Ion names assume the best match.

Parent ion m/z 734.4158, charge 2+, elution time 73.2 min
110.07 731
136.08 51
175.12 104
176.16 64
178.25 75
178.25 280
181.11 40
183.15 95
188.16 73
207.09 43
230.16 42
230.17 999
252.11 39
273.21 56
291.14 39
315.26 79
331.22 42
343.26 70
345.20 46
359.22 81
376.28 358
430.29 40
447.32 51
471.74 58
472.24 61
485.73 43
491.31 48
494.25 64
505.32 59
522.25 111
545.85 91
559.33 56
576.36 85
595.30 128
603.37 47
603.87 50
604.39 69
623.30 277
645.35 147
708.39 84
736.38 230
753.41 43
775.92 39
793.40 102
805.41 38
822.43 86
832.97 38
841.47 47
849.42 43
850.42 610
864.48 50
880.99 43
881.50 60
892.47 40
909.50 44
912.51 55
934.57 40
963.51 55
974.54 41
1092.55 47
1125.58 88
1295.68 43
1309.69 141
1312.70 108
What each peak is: cleaved tag 230.17, a1 315.26, b1 343.26, y1 376.28, b2 430.29, y2 505.32, b3 559.33, y3 576.36, b5 793.40, a6 864.48, b6 892.47, y6 909.50, b7 963.51, b8 1092.55, y8 1125.58
Likeliest peptide: [TMT6plex]-ISEAM[Dioxidation]VAEK[TMT6plex]
Probability: 90%
Formula: C57[13C]8H112N12[15N]2O21S | Monoisotopic mass: 1466.8056 Da | Precursor error: +7.8 ppm | Share of listed intensity explained: 31% | Backbone bonds with an ion: 7 of 8 | Protein match: Cysteine-rich domain-containing protein (Dhaf_3259, B8G1M5) | Location: 185-193 | Precursor neutral mass: 1466.817 Da

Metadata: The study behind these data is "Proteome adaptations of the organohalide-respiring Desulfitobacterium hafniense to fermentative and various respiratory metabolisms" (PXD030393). Organism: Desulfitobacterium hafniense DCB-2. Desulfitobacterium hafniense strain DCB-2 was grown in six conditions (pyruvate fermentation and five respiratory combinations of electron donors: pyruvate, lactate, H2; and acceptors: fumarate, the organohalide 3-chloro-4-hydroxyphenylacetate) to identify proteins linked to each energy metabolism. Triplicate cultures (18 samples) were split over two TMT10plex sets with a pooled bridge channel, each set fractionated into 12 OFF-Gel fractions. The sample: strain: DCB-2; material: cells; extract: OFF-Gel peptide fraction; fraction: 02. Protein digestion was performed with trypsin. Instrument and fragmentation method: Orbitrap Fusion Lumos, HCD.